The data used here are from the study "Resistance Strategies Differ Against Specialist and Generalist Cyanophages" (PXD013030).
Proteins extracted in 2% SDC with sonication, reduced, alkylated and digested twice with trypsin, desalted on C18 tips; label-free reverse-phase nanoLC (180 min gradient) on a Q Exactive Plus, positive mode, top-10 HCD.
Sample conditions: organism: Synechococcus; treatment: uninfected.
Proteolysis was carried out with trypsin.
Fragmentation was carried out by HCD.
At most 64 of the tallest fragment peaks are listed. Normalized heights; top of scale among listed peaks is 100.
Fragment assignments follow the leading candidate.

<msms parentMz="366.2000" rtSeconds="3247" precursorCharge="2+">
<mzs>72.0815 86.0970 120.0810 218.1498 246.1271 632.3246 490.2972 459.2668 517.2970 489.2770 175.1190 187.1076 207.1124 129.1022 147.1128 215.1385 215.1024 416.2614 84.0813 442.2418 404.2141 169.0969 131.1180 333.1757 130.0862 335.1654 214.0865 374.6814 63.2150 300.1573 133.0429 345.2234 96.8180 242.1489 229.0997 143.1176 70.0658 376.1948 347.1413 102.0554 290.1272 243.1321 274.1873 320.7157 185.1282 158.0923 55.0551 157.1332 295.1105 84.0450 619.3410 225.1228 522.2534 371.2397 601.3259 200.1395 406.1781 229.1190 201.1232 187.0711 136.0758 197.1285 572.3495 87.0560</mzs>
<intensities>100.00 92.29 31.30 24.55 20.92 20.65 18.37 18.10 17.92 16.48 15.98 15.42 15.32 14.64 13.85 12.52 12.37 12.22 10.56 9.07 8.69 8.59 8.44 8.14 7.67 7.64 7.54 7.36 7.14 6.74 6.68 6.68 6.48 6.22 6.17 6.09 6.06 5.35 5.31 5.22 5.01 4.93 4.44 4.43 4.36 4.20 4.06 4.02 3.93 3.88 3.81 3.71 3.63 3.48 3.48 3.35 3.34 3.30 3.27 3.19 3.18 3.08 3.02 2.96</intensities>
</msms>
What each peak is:
147.1128	y1 +K
218.1498	y2 +A
333.1757	y3 +D
404.2141	y4 +A
517.2970	y5 +L
632.3246	y6 +D
215.1024	b2 +VD
129.1022	y1-H2O
130.0862	y1-NH3
200.1395	y2-H2O
201.1232	y2-NH3
187.1076	a2
157.1332	LA-CO internal
185.1282	LA internal
187.0711	AD internal
229.1190	DL internal
300.1573	DLA internal
72.0815	immonium V
84.0813	immonium K-NH3
86.0970	immonium L/I
Ranking:
1. VDLADAK: 99%
Molecular formula: C31H54N8O12
Calculated mass: 730.3861 Da
Error: -0.9 ppm
Cleavages seen: 6 of 6
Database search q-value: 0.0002
Order not fixed by the main ion series: none